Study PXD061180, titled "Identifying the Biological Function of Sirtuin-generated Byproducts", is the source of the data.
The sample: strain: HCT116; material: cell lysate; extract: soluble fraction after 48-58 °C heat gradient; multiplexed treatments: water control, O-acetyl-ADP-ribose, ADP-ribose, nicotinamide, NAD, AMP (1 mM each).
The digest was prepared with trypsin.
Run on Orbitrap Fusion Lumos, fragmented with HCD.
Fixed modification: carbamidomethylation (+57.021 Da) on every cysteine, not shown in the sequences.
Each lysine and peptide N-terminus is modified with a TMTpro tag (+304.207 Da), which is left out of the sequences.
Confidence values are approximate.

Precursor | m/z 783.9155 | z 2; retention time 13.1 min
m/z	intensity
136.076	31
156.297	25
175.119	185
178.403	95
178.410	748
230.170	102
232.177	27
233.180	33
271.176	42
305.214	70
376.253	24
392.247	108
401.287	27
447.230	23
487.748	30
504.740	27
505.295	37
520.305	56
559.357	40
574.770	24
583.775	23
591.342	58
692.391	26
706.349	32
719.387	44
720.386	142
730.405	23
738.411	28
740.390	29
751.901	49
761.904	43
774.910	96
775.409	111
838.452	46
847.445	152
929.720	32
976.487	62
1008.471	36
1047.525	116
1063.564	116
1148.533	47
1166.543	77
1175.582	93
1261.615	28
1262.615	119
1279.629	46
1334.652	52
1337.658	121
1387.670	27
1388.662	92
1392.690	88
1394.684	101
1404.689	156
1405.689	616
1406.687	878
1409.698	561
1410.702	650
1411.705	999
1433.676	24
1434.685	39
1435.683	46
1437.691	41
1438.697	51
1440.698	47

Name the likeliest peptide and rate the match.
{"SQAEQCGTLIR": "near certain"}

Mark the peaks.
175.119 y1; 401.287 y3; 559.357 y5; 719.387 y6; 847.445 y7; 976.487 y8; 1047.525 y9; 1175.582 y10; 392.247 b1; 520.305 b2; 591.342 b3; 720.386 b4; 1008.471 b6; 1166.543 b8; 1279.629 b9; 271.176 y2-17; 1148.533 b8-18; 1261.615 b9-18; 692.391 a4; 774.910 parent-18(2+); 775.409 parent-17(2+); 305.214 tag ion

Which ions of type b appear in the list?
b1, b2, b3, b4, b6, b8 and b9.

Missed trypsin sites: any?
Missed sites: 0.

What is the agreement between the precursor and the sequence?
Calculated m/z 783.9151 implies an error of +0.5 ppm.